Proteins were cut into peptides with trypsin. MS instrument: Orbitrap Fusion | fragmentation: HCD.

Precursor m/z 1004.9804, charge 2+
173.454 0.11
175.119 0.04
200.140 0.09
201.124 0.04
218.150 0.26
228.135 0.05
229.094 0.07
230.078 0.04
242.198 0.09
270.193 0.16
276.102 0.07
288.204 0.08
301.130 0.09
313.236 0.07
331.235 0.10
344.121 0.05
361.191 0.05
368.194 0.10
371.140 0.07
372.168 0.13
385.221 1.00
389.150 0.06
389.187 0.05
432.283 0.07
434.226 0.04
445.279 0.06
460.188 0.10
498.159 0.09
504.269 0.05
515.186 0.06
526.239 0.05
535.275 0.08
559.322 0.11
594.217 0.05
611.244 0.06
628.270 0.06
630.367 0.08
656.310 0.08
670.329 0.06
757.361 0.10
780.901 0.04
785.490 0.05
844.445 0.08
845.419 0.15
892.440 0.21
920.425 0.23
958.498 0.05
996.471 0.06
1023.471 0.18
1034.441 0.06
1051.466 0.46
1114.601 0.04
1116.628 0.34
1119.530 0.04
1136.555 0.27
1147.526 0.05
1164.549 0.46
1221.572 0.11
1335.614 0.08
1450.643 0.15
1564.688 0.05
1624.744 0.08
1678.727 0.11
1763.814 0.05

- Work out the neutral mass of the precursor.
  2007.946 Da, obtained as 2 × (m/z − 1.00728).

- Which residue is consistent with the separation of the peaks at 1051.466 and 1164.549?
  The step is 113.083; leucine or isoleucine (L/I) has residue mass 113.084 and matches it.

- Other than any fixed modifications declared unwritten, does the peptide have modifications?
  Yes. What should be reported: deamidation on N3.

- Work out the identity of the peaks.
  218.150 = y2+ +AK | 331.235 = y3+ +I | 445.279 = y4+ +N | 559.322 = y5+ +N | 845.419 = y8+ +GND | 958.498 = y9+ +I | 1624.744 = y16+ | 270.193 = b2+ +RI | 385.221 = b3+ +N(+0.98) | 670.329 = b7+ | 757.361 = b8+ +S | 920.425 = b9+ +Y | 1051.466 = b10+ +M | 526.239 = b10++ | 1164.549 = b11+ +I | 1221.572 = b12+ +G | 1335.614 = b13+ +N | 1450.643 = b14+ +D | 1564.688 = b15+ +N | 1678.727 = b16+ +N | 200.140 = y2-H2O+ | 201.124 = y2-NH3+ | 368.194 = b3-NH3+ | 1034.441 = b10-NH3+ | 1147.526 = b11-NH3+ | 242.198 = a2+ | 1023.471 = a10+ | 1136.555 = a11+ | 996.471 = p-NH3++ | 228.135 = internal NI | 229.094 = internal NN | 230.078 = internal ND | 344.121 = internal NDN

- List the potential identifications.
  #1 RIN(+0.98)GGGNSYMIGNDNNIAK: 0.99

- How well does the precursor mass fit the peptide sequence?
  The theoretical value, m/z 1004.9789, yields a relative error of +1.5 ppm.

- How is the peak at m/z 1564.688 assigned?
  m/z 1564.688 represents b15+, namely the first 15 residues (RINGGGNSYMIGNDN), charge 1+.